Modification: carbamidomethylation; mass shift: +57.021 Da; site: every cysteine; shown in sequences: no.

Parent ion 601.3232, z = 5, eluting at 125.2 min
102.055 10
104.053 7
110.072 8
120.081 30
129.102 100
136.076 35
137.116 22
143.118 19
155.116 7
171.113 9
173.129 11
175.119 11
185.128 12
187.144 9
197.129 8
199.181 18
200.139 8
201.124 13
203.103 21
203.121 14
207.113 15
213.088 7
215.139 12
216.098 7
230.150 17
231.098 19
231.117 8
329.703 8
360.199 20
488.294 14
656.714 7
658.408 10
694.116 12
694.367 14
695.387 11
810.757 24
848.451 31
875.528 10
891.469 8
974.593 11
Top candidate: TKTEISEMNRN(deam)ISRLQAEIEGLKGQR (speculative, 30%) or TKTEISEMN(deam)RNISRLQAEIEGLKGQR (speculative, 30%) or TKTEISEMNRNISRLQAEIEGLKGQR picked at isotope +1 (speculative, 15%) or TKTEISEMNRNISRLQ(deam)AEIEGLKGQR (speculative, 15%)
Protein's organism: Homo sapiens
Fragment ions for the first candidate:
imm E: 102.055
imm M: 104.053
y1: 175.119
b2: 230.150
y6++: 329.703
y3: 360.199
y4: 488.294
y21+++: 810.757
y22+++: 848.451
y23+++: 891.469

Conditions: Sample: Homo sapiens. Conditions of this sample: material: breast tumour tissue (FFPE) spiked with super-SILAC mix. The digestion used trypsin. For these spectra the fragmentation method was HCD.